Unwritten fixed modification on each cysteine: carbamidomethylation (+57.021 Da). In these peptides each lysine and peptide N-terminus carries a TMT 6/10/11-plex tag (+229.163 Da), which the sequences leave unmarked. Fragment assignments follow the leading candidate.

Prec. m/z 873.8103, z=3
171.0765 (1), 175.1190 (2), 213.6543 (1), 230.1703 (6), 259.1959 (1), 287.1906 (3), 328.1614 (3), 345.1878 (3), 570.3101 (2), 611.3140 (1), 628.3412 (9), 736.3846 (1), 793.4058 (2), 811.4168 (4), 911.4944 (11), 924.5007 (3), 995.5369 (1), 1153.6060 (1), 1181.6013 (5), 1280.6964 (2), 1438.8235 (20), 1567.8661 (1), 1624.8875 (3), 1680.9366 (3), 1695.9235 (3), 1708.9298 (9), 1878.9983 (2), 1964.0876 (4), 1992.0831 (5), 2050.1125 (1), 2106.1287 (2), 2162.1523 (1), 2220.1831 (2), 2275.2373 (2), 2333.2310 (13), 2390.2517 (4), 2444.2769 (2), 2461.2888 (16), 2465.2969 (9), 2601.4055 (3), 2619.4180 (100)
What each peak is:
  175.1190 y1
  345.1878 y3
  628.3412 y6
  911.4944 y9
  1438.8235 y12
  1567.8661 y13
  1624.8875 y14
  1695.9235 y15
  2050.1125 y19
  2220.1831 y21
  2333.2310 y22
  287.1906 b1
  570.3101 b4
  811.4168 b7
  924.5007 b8
  995.5369 b9
  1181.6013 b11
  1708.9298 b14
  1878.9983 b16
  1992.0831 b17
  2162.1523 b19
  2275.2373 b20
  328.1614 y3-17
  611.3140 y6-17
  736.3846 b6-18
  793.4058 b7-18
  259.1959 a1
  1153.6060 a11
  1680.9366 a14
  1964.0876 a17
  2619.4180 p
  171.0765 P(ox)G internal
  230.1703 whole tag
Call: GP(ox)P(ox)GPSGLAGEP(ox)GKP(ox)GIP(ox)GLP(ox)GR - 0.75
Measured neutral mass: 2618.409 Da

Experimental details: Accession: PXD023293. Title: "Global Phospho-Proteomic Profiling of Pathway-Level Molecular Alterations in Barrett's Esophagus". Organism(s): Homo sapiens. Recorded for this sample: material: esophageal biopsy; multiplexed: Barrett's esophagus, paired adjacent normal and non-Barrett's control biopsies. Peptides were generated by digestion with trypsin. The mass spectrometer used for acquisition was Q Exactive HF-X. These are deconvoluted peaks, so an ion of higher charge, the precursor included, can appear at its 1+ m/z.